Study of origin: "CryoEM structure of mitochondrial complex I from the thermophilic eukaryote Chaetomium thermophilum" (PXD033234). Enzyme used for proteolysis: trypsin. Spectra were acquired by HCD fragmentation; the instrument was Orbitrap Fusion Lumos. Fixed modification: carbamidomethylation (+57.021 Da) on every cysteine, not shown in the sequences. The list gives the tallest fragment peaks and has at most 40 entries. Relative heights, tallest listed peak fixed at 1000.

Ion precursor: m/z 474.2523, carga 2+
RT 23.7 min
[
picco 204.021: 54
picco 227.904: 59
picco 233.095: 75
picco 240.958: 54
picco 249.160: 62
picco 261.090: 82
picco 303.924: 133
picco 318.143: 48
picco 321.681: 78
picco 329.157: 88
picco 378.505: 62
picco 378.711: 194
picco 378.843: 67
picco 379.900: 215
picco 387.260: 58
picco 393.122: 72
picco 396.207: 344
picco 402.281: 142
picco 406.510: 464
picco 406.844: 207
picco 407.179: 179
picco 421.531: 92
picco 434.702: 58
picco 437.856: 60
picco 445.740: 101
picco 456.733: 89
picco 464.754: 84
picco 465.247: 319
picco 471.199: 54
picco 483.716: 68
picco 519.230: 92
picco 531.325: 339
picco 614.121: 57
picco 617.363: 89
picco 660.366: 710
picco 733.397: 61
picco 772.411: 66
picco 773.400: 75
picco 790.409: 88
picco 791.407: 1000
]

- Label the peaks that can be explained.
  y3 at 402.281, y4 at 531.325, y5 at 660.366, y6 at 791.407, y6^2 at 396.207, y7^2 at 445.740, y5-H2O^2 at 321.681, parent-H2O^2 at 465.247, internal ME-CO at 233.095, internal ME at 261.090

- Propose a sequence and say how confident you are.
  GVMEEVKR
Confidence in the match: almost certain

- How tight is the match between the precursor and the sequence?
  The deviation from the calculated m/z of 474.2526 is -0.6 ppm.

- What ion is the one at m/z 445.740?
  Assignment for m/z 445.740: y7^2, i.e. the last 7 residues (VMEEVKR), charge 2+.

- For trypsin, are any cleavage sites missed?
  The missed-cleavage count is 1, with no cut after K7.